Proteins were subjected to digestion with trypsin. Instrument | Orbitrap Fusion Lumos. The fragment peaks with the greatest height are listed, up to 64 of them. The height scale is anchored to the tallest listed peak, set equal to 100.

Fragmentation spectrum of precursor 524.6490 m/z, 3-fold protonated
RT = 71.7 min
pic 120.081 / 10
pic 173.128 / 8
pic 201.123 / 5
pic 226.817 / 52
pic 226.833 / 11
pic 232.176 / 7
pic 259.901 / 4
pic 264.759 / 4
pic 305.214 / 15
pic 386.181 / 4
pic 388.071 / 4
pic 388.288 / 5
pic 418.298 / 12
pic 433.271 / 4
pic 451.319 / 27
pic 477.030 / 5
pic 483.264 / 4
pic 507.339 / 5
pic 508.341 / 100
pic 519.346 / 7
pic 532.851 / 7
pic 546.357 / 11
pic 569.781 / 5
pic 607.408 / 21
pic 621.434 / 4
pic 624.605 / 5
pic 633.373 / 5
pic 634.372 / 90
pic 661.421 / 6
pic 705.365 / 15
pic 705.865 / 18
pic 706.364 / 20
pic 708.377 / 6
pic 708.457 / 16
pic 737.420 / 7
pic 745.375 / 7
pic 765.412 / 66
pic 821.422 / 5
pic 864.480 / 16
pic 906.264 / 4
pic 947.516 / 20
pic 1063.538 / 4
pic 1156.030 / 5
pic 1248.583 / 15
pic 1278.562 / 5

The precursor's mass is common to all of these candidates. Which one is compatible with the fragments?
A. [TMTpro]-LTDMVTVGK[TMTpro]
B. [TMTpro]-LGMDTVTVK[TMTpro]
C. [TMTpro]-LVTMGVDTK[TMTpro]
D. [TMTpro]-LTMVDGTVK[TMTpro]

A fits best. Count of matched b and y ions: 9 for A, 2 for B, 2 for C and 5 for D.

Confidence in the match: firm
Peak labels: 173.128 (internal VT-CO); 201.123 (internal VT); 305.214 (tag ion); 418.298 (b(1)+); 451.319 (y(1)+); 508.341 (y(2)+); 519.346 (b(2)+); 607.408 (y(3)+); 634.372 (b(3)+); 708.457 (y(4)+); 737.420 (a(4)+); 765.412 (b(4)+); 864.480 (b(5)+); 947.516 (b(6)-H2O+)